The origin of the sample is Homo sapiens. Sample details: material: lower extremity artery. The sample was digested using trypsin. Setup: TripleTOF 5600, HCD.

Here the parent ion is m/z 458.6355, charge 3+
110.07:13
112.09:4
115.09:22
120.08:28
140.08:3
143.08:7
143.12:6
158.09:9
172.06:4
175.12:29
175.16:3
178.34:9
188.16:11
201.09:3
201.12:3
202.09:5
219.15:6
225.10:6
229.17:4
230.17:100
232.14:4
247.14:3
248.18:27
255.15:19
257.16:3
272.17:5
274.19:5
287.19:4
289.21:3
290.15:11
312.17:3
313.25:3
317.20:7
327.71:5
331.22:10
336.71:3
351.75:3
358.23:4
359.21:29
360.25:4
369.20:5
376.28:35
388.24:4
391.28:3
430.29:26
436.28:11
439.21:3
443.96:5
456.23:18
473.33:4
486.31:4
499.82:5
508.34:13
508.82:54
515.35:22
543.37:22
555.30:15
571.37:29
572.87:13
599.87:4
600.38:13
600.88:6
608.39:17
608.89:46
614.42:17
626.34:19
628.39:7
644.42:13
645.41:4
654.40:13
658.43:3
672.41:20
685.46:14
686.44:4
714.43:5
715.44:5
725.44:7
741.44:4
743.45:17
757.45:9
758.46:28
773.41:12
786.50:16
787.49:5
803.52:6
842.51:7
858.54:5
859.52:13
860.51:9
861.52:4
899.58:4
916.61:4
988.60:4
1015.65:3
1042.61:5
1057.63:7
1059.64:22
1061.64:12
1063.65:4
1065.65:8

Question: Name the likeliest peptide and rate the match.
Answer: [TMT6plex]-EVITAVRK[TMT6plex] [almost certain, 99%]

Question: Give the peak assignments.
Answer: 376.28: y_1, 351.75: y_4++, 803.52: y_5, 916.61: y_6, 508.34: y_7++, 359.21: b_1, 571.37: b_3, 672.41: b_4, 743.45: b_5, 842.51: b_6, 499.82: b_7++, 515.35: y_2-NH3, 614.42: y_3-NH3, 685.46: y_4-NH3, 786.50: y_5-NH3, 899.58: y_6-NH3, 654.40: b_4-H2O, 725.44: b_5-H2O, 331.22: a_1, 430.29: a_2, 543.37: a_3, 644.42: a_4, 112.09: imm. R-NH3, 230.17: tag ion

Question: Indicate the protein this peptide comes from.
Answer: Collagen alpha-3(VI) chain (COL6A3, P12111), residues 507 to 514.

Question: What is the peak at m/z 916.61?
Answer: The peak at m/z 916.61 belongs to y_6, i.e. the last 6 residues (ITAVRK), charge 1+.

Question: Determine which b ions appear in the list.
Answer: b1, b3, b4, b5, b6 and b7.